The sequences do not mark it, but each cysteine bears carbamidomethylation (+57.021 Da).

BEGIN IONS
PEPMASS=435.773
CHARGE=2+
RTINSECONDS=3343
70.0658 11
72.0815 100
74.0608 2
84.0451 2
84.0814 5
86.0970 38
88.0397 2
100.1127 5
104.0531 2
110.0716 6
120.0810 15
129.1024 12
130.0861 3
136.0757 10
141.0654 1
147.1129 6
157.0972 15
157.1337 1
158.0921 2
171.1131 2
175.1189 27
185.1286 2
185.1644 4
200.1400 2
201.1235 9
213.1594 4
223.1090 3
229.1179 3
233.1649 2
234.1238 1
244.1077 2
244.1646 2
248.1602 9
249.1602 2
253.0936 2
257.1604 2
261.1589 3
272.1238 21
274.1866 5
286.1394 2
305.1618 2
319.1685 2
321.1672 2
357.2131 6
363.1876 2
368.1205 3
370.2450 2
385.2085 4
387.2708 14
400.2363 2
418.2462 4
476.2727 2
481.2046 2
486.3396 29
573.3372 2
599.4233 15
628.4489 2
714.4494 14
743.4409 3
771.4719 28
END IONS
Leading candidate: VGDIVLVR
Posterior probability: 0.99
Modified residues: none
Chemical formula: C39H71N11O11
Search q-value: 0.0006
Precursor neutral mass: 869.531 Da
Residues whose order the peaks leave open: none
Labelled peaks: immonium V 72.0815, immonium L/I 86.0970, immonium D 88.0397, a2 129.1024, b2 157.0972, y1-NH3 158.0921, y1 175.1189, internal IV-CO 185.1644, internal DI-CO 201.1235, internal IV 213.1594, internal DI 229.1179, y2-NH3 257.1604, b3 272.1238, y2 274.1866, internal GDI 286.1394, a4 357.2131, y3-NH3 370.2450, b4 385.2085, y3 387.2708, y4 486.3396, y5 599.4233, y6 714.4494, y7 771.4719

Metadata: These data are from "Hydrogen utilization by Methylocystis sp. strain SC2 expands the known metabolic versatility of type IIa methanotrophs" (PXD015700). Species: Methylocystis hydrogenophila. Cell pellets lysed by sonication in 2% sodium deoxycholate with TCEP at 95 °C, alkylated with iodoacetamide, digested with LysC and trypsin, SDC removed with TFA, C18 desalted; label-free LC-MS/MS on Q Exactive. Sample conditions: strain: SC2; material: cells. Proteins were digested with trypsin. MS instrument: Q Exactive.